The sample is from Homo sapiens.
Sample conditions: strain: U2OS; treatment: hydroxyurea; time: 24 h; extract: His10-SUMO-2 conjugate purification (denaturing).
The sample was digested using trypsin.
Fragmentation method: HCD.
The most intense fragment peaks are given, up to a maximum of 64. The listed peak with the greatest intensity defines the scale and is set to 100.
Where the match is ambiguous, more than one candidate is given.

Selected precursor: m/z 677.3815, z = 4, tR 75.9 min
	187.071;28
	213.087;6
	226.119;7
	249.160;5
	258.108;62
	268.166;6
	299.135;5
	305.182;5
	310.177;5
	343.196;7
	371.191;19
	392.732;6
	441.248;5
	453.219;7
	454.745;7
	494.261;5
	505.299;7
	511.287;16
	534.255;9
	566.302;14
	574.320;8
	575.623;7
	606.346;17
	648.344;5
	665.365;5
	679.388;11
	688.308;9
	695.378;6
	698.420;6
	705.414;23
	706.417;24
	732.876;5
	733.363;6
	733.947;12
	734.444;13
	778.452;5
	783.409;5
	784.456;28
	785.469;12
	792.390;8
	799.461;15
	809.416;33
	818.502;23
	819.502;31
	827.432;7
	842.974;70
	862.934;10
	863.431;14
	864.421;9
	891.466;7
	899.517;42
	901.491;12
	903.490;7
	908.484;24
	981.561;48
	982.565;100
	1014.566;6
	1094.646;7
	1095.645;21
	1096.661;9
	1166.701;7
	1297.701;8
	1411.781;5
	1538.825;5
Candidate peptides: {"DKPVAPSNVLSMAQLRTLPLADQIK via the M+1 peak": "90%"}
Molecular formula: C119H205N33O36S
Protein match: DNA-directed RNA polymerase III subunit RPC5 (POLR3E, Q9NVU0)
Observed mass: 2705.497 Da (M+1 peak)
Peaks accounted for: 574.320 (y5+), 784.456 (y7+), 392.732 (y7++), 698.420 (y12++), 799.461 (y14++), 842.974 (y15++), 899.517 (y16++), 511.287 (b5+), 695.378 (b7+), 809.416 (b8+), 908.484 (b9+), 454.745 (b9++), 981.561 (y9-NH3+), 226.119 (b2-H2O+), 494.261 (b5-NH3+), 792.390 (b8-NH3+), 891.466 (b9-NH3+), 268.166 (int PVA), 299.135 (int PSN), 982.565 (y9-NH3+ isotope)